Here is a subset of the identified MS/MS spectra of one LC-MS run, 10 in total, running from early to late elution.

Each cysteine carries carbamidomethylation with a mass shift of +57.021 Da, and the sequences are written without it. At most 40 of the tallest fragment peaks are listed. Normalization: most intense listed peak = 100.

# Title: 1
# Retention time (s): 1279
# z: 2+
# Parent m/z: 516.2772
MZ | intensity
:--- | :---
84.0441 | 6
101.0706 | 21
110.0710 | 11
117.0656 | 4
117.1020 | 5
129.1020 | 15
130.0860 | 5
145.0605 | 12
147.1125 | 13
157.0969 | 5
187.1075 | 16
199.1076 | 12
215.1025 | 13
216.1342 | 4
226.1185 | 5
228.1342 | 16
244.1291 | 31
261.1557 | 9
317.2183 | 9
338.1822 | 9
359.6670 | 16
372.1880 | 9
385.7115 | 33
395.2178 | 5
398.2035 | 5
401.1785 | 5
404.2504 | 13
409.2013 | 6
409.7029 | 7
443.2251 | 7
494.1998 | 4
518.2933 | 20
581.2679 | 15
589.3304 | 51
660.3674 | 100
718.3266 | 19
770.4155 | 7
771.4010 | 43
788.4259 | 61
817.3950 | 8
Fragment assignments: Imm-Q-17 (84.0441) | Imm-Q (101.0706) | a2 (117.0656) | y1-18 (129.1020) | y1-17 (130.0860) | b2 (145.0605) | y1 (147.1125) | int GV (157.0969) | a3 (216.1342) | b3-18 (226.1185) | int VQ (228.1342) | b3 (244.1291) | y3 (317.2183) | b4 (372.1880) | y8-18^2 (385.7115) | y4 (404.2504) | b5 (443.2251) | y5 (518.2933) | y6 (589.3304) | y7 (660.3674) | y8-18 (770.4155) | y8-17 (771.4010) | y8 (788.4259)
Sequence: SGVQAANSGIK
Est. probability: 99%
Measured neutral mass: 1030.540 Da

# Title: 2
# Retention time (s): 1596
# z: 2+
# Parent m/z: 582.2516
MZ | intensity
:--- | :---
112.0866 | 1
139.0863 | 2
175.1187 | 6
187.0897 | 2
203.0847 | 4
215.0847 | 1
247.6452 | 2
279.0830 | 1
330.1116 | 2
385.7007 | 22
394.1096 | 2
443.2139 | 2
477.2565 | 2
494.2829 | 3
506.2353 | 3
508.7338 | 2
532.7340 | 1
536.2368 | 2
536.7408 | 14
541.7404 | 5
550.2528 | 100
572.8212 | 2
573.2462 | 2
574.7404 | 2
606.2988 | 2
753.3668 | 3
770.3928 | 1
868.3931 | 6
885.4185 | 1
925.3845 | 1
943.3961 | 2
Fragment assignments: Imm-R-17 (112.0866) | y1 (175.1187) | b2-64 (215.0847) | b2 (279.0830) | b3-64 (330.1116) | y5^2 (385.7007) | b3 (394.1096) | y6^2 (443.2139) | y3-17 (477.2565) | y3 (494.2829) | y7^2 (508.7338) | prec-64^2 (550.2528) | prec-18^2 (573.2462) | y4-17 (606.2988) | y5-17 (753.3668) | y5 (770.3928) | y6-17 (868.3931) | y6 (885.4185) | b7-64 (925.3845)
Sequence: M[+15.9949]MDFEYRR
Est. probability: 90%
Other contenders: MM[+15.9949]DFEYRR - 10%
Measured neutral mass: 1162.489 Da

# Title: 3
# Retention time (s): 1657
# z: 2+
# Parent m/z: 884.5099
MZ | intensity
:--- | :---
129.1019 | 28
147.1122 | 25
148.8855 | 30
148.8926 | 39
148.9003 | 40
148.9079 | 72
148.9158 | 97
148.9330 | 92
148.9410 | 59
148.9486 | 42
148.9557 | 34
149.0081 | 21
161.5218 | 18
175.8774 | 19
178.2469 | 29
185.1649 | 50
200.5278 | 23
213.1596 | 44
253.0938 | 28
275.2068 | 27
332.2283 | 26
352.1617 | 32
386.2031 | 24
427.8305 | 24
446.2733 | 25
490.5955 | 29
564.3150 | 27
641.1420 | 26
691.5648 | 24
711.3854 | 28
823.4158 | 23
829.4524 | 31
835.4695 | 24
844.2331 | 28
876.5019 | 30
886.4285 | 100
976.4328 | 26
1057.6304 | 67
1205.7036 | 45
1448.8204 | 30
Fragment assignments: y1-18 (129.1019) | y1 (147.1122) | a2 (185.1649) | b2 (213.1596) | y2 (275.2068) | y3 (332.2283) | int VDH (352.1617) | y4 (446.2733) | b5 (564.3150) | b6 (711.3854) | y10 (1057.6304)
Sequence: VLVDHFGKVEVVNGKK
Est. probability: 90%
Measured neutral mass: 1767.005 Da

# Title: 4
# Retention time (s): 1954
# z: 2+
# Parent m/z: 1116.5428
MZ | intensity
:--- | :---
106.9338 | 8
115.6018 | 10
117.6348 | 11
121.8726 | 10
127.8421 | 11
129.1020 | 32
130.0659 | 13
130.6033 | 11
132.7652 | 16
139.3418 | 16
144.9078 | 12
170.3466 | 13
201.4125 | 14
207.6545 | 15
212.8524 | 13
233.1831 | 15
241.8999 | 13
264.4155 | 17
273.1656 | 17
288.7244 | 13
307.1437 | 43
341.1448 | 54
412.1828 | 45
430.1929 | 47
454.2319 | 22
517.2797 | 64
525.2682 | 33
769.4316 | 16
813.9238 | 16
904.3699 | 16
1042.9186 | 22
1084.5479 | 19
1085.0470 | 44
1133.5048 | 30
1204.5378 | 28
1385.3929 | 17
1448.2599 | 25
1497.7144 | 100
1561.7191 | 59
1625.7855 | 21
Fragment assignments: y1-18 (129.1020) | y2 (307.1437) | b4-18 (341.1448) | b5-18 (412.1828) | b5 (430.1929) | y4 (517.2797) | b6-18 (525.2682) | prec-64^2 (1084.5479) | prec-64^2+i (1085.0470) | y11 (1133.5048) | y12 (1204.5378) | y15-64 (1497.7144) | y15 (1561.7191)
Sequence: EASAALKPM[+15.9949]IAAGAEAGCPICK
Est. probability: 90%
Measured neutral mass: 2231.071 Da

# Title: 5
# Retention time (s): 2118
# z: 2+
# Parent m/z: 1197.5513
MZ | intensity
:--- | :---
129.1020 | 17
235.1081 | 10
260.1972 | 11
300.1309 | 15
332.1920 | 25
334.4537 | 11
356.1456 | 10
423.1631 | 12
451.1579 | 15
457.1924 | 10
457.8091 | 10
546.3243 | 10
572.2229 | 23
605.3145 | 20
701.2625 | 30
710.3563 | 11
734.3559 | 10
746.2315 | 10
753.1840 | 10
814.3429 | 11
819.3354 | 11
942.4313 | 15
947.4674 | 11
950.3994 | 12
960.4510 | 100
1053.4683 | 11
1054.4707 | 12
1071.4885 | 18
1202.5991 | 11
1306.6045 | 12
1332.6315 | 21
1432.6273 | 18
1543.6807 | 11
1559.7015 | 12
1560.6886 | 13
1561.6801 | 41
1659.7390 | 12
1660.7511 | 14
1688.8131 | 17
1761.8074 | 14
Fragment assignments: y1-18 (129.1020) | b2 (235.1081) | y2 (260.1972) | int PEE (356.1456) | int PEET (457.1924) | int PEETD (572.2229) | y5 (605.3145) | int PEETDE (701.2625) | y6 (734.3559) | y8-18 (942.4313) | y8 (960.4510) | y9-17 (1071.4885) | b11 (1306.6045) | y11 (1332.6315) | b14 (1660.7511) | y14 (1688.8131)
Sequence: YANDNKENIMLQPEETDEIK
Est. probability: 90%
Measured neutral mass: 2393.088 Da

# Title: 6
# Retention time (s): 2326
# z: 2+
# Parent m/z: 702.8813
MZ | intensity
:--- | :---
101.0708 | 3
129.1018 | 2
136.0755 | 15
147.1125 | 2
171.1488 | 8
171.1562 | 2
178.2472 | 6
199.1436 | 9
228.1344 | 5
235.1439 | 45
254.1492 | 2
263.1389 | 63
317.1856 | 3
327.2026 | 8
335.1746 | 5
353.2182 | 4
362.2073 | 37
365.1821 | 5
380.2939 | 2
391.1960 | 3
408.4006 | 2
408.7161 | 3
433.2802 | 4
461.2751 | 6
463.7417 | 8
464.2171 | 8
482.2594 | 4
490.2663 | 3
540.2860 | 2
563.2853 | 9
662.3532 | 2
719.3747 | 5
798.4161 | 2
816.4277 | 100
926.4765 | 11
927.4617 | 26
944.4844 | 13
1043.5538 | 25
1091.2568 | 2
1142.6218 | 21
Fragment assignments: Imm-Q (101.0708) | y1-18 (129.1018) | Imm-Y (136.0755) | y1 (147.1125) | int VV-28 (171.1488) | int VV (199.1436) | int VQ (228.1344) | a2 (235.1439) | int PGV (254.1492) | b2 (263.1389) | int VVQ (327.2026) | y3 (335.1746) | int PGVV (353.2182) | b3 (362.2073) | y8^2 (408.7161) | a4 (433.2802) | b4 (461.2751) | y9-18^2 (463.7417) | y4 (464.2171) | int PGVVE (482.2594) | y5 (563.2853) | y6 (662.3532) | y7 (719.3747) | y8-18 (798.4161) | y8 (816.4277) | y9-18 (926.4765) | y9-17 (927.4617) | y9 (944.4844) | y10 (1043.5538) | y11 (1142.6218)
Sequence: YVVVQPGVVEGMK
Est. probability: 99%
Measured neutral mass: 1403.748 Da

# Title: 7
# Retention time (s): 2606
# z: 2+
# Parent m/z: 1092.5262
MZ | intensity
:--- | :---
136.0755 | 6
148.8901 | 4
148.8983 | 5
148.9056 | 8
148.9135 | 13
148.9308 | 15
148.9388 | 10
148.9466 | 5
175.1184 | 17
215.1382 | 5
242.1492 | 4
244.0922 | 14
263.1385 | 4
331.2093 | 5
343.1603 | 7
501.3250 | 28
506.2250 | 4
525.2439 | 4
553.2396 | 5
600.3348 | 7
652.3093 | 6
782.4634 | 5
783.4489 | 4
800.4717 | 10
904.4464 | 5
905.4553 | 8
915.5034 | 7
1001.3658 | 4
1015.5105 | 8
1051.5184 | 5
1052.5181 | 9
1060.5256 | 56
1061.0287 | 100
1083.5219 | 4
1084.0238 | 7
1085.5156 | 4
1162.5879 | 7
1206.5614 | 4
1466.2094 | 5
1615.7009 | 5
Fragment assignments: Imm-Y (136.0755) | y1 (175.1184) | int ADG (244.0922) | int NID (343.1603) | y4 (501.3250) | a6 (525.2439) | b6 (553.2396) | b7 (652.3093) | y7-18 (782.4634) | y7-17 (783.4489) | y7 (800.4717) | y8 (915.5034) | prec-64^2 (1060.5256) | prec-64^2+i (1061.0287) | prec-18^2 (1083.5219) | prec-17^2 (1084.0238)
Sequence: YFGGGAVQM[+15.9949]NIDDLADGIRR
Est. probability: 90%
Measured neutral mass: 2183.038 Da

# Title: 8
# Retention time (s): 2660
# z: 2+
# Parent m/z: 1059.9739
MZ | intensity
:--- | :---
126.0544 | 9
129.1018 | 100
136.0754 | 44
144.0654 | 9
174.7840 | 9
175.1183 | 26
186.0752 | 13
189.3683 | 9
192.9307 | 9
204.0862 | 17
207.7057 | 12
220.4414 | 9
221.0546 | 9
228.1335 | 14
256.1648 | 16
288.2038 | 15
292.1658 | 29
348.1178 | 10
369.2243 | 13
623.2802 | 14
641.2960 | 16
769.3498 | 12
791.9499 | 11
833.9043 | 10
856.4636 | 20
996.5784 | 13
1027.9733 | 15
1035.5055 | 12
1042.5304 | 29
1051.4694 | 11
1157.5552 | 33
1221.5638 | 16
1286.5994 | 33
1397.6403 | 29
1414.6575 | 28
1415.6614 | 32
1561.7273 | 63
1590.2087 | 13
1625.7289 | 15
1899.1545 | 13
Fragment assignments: Imm-Y (136.0754) | y1 (175.1183) | b3-18 (348.1178) | b5-18 (623.2802) | b5 (641.2960) | b6 (769.3498) | prec-64^2 (1027.9733) | y8 (1035.5055) | y9-64 (1042.5304) | prec-17^2 (1051.4694) | y10-64 (1157.5552) | y10 (1221.5638) | y11-64 (1286.5994) | y12-64 (1414.6575) | y12-64+i (1415.6614) | y13-64 (1561.7273) | y13 (1625.7289)
Sequence: DSYKFQEDADEVAWLM[+15.9949]R
Est. probability: 90%
Measured neutral mass: 2117.933 Da

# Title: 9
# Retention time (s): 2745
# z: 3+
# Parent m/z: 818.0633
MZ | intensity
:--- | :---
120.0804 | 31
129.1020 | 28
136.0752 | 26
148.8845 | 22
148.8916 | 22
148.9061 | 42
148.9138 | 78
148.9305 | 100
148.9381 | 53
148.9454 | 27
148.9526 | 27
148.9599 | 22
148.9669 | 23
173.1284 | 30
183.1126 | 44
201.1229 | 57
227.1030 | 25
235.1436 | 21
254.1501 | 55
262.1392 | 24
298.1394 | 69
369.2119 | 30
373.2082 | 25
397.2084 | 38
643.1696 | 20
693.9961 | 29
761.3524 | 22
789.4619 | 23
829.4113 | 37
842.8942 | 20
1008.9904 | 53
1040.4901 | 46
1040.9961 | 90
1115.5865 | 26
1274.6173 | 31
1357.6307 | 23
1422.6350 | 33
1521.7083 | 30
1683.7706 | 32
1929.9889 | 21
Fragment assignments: Imm-F (120.0804) | y1-18 (129.1020) | Imm-Y (136.0752) | a2 (173.1284) | b2-18 (183.1126) | b2 (201.1229) | b3-18 (254.1501) | y2 (262.1392) | int PEA (298.1394) | b4 (373.2082) | int PEAV (397.2084) | y6 (829.4113) | y17^2 (1040.4901) | y17^2+i (1040.9961) | y10 (1274.6173) | y13 (1683.7706)
Sequence: ISATPEAVYVM[+15.9949]CTAIKEFYDK
Est. probability: 90%
Measured neutral mass: 2451.168 Da

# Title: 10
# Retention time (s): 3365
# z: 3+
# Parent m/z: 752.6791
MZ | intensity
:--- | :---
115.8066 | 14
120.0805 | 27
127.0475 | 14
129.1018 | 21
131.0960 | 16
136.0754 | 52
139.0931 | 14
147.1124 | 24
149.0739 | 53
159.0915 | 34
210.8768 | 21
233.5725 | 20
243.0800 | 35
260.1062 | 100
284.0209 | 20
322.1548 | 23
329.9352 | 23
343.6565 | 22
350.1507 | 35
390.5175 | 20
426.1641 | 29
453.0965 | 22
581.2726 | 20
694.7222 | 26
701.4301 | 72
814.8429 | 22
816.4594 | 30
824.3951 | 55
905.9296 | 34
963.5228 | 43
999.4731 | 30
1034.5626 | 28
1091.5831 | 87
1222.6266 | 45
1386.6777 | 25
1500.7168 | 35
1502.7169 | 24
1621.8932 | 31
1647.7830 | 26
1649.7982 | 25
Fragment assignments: Imm-F (120.0805) | y1-18 (129.1018) | Imm-Y (136.0754) | y1 (147.1124) | Imm-W (159.0915) | b2-17 (243.0800) | b2 (260.1062) | int WY-28 (322.1548) | int WY (350.1507) | int YFD (426.1641) | y6 (701.4301) | y7 (816.4594) | y14^2 (824.3951) | y15^2 (905.9296) | y8 (963.5228) | y9 (1034.5626) | y10 (1091.5831) | y11 (1222.6266) | y13 (1500.7168) | y14 (1647.7830)
Sequence: MQWYFDYMGAFDGLDRLK
Est. probability: 99%
Measured neutral mass: 2255.015 Da

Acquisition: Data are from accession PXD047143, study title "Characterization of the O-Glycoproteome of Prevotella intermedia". Sample organism: Prevotella intermedia ATCC 25611 = DSM 20706. The protein sample was treated with trypsin for digestion. The experiment used Orbitrap Fusion Lumos as its mass spectrometer.